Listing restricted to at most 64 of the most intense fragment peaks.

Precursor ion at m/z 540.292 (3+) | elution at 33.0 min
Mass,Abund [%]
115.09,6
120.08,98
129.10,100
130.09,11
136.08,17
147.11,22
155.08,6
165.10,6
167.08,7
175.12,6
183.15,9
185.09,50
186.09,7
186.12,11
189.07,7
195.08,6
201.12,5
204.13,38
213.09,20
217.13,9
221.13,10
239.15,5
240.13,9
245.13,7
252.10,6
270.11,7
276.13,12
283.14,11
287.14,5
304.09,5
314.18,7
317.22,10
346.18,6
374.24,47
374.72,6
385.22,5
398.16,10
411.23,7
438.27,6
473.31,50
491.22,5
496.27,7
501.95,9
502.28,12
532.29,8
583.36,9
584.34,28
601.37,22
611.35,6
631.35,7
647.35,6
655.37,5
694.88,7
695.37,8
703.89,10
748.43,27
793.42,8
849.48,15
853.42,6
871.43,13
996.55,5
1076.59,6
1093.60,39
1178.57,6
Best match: DPGQKPFTFQVGLGK
Confidence in the match: 99%
Close rivals: none found
Mods: none; Chemical formula: C75H115N19O21; Intensity explained: 80%; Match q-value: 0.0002
Peak labels:
m/z 120.08: immonium F
m/z 129.10: y(1)-H2O
m/z 130.09: y(1)-NH3
m/z 147.11: y(1)
m/z 155.08: internal PG
m/z 185.09: a(2)
m/z 186.09: internal GQ
m/z 186.12: y(2)-H2O
m/z 195.08: b(2)-H2O
m/z 204.13: y(2)
m/z 213.09: b(2)
m/z 217.13: internal PF-CO
m/z 245.13: internal PF
m/z 252.10: b(3)-H2O
m/z 270.11: b(3)
m/z 276.13: internal FQ
m/z 283.14: internal PGQ
m/z 314.18: internal GQK
m/z 317.22: y(3)
m/z 346.18: internal PFT
m/z 374.24: y(4)
m/z 374.72: y(7)^2
m/z 398.16: b(4)
m/z 411.23: internal PGQK
m/z 473.31: y(5)
m/z 501.95: y(14)^3
m/z 502.28: y(14)^3 iso1
m/z 584.34: y(6)-NH3
m/z 601.37: y(6)
m/z 611.35: y(11)^2
m/z 703.89: y(13)^2
m/z 748.43: y(7)
m/z 849.48: y(8)
m/z 853.42: b(8)-H2O
m/z 871.43: b(8)
m/z 996.55: y(9)
m/z 1076.59: y(10)-NH3
m/z 1093.60: y(10)

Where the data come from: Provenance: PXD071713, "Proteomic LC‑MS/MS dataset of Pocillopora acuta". The biological material was derived from Pocillopora acuta. Sample details: material: whole larvae (pool of 10); time: stage 4 settler. Proteins were digested with trypsin. Mass spectrometer: Q Exactive HF. Fragmentation method: HCD.